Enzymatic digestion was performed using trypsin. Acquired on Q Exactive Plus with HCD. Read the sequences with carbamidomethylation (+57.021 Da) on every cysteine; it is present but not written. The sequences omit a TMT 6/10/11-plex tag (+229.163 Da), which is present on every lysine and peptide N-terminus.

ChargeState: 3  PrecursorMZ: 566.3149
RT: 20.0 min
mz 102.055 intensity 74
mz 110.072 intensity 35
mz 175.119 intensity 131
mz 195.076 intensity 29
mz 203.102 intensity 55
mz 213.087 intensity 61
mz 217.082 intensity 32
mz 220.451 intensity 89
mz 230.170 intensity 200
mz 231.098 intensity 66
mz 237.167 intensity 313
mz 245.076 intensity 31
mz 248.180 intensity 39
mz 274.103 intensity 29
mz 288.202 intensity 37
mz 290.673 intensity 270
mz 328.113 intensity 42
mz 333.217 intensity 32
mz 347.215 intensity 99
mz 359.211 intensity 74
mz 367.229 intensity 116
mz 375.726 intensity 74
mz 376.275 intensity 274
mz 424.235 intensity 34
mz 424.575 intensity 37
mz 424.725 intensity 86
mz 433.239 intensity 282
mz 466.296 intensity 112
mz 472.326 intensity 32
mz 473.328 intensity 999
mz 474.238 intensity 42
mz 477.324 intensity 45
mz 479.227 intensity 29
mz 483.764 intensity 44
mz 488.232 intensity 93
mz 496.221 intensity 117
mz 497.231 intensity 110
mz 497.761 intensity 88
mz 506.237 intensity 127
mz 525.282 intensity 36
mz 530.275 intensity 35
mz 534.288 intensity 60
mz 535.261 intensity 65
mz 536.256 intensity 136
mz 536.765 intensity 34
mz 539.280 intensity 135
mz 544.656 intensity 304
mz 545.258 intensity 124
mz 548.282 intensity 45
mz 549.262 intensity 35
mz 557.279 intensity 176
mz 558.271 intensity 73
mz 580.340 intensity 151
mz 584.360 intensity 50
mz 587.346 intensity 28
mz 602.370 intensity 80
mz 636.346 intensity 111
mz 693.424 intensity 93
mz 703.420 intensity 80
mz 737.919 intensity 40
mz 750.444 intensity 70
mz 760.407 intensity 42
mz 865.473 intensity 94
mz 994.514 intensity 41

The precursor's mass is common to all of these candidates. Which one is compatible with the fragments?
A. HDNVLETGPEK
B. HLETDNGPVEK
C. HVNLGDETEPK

C, which is HVNLGDETEPK.

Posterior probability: 99%
Annotation:
mz,ion
102.055,imm E
110.072,imm H
203.102,internal-ET-CO
213.087,internal-ET-H2O
217.082,internal-DE-CO
230.170,cleaved tag
231.098,internal-ET
237.167,y2 2+
245.076,internal-DE
290.673,b3 2+
347.215,b4 2+
367.229,b1
375.726,b5 2+
376.275,y1
424.235,b6-H2O 2+
424.725,b6-NH3 2+
433.239,b6 2+
466.296,b2
473.328,y2
497.761,b7 2+
539.280,b8-H2O 2+
548.282,b8 2+
580.340,b3
584.360,y3-H2O
602.370,y3
693.424,b4
703.420,y4
750.444,b5
865.473,b6
994.514,b7